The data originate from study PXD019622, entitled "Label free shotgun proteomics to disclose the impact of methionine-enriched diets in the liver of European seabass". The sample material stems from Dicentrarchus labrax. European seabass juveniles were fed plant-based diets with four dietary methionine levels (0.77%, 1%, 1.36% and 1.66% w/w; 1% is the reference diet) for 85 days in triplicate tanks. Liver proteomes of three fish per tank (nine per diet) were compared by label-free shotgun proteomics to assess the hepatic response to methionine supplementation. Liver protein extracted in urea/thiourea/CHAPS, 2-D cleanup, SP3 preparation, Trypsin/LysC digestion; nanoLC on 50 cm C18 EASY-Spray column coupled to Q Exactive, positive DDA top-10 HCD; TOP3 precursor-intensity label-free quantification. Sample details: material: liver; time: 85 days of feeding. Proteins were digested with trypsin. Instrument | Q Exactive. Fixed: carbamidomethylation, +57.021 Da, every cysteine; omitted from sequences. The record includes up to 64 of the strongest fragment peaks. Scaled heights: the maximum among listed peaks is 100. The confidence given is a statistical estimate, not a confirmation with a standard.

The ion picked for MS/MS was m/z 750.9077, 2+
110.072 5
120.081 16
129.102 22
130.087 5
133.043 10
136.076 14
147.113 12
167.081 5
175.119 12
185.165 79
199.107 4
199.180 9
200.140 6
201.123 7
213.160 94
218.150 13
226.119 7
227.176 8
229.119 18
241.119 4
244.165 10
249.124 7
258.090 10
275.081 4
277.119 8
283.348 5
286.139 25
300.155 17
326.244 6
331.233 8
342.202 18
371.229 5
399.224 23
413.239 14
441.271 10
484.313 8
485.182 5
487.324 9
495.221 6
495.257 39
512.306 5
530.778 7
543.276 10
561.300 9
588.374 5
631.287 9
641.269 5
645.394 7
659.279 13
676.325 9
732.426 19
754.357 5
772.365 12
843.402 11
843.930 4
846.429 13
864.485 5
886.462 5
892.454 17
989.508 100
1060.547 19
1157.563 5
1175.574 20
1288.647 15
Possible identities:
1. VLLDAPCSGTGVIAK	0.99
Modified residues: only the fixed ones
Formula: C65H113N17O21S
Bond coverage: 12 of 14
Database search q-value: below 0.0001
Neutral mass: 1499.801 Da
What each peak is:
129.10: y1-H2O+
130.09: y1-NH3+
133.04: imm(C(cam))
147.11: y1+
185.17: a2+
199.18: internal LL-CO
200.14: y2-H2O+
201.12: y2-NH3+
213.16: b2+
218.15: y2+
227.18: internal LL
229.12: internal LD
258.09: internal PC
300.16: internal LDA
326.24: b3+
331.23: y3+
342.20: internal LLD
371.23: internal TGVI
413.24: internal LLDA
441.27: b4+
484.31: a5+
487.32: y5+
495.26: y10++
512.31: b5+
530.78: y11++
588.37: y6+
645.39: y7+
732.43: y8+
892.45: y9+
989.51: y10+
1060.55: y11+
1157.56: y12-H2O+
1175.57: y12+
1288.65: y13+